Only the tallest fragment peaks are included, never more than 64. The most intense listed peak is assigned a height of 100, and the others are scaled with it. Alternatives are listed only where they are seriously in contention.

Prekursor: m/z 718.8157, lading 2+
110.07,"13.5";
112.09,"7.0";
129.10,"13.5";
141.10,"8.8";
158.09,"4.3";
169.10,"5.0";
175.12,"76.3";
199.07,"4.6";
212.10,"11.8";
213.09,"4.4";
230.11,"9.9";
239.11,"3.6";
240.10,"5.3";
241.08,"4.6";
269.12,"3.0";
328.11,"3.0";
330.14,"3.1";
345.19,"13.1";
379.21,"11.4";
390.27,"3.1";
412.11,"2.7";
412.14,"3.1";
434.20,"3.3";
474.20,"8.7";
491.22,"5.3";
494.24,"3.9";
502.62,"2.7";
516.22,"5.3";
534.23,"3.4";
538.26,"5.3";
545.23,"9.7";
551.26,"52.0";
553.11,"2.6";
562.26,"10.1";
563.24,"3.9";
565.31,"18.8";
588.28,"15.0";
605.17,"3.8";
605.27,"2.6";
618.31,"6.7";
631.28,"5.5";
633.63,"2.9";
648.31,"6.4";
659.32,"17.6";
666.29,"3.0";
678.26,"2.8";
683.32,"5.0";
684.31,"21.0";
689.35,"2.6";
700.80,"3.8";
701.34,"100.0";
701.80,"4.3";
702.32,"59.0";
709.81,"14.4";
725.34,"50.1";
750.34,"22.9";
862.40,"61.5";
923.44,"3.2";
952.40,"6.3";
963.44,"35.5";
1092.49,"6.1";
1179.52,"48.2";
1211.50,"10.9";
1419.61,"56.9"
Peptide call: QESETHC(+57.02)SVGFR - 99%
Modified residues: carbamidomethylation on C7 | Theoretical neutral mass: 1435.6150 Da | Error: +1.3 ppm | Explained intensity: 40% | From protein: Bifunctional oligoribonuclease/PAP phosphatase NrnA (FUT82_07670, A0A0B7H026) | Position in protein: 270-281
Ion assignments: y1 (175.12); y3 (379.21); y5 (565.31); y6 (725.34); y7 (862.40); y8 (963.44); y9 (1092.49); y10 (1179.52); y1-17 (158.09); b2-18 (240.10); b2-17 (241.08); b3-17 (328.11); a2 (230.11); prec-18^2 (709.81); imm H (110.07); imm R-17 (112.09)

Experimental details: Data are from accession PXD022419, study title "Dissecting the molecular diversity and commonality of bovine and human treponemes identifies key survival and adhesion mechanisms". The sample: organism: Treponema phagedenis; material: cell pellet. The proteins had been digested by trypsin. The measurements were made on Q Exactive.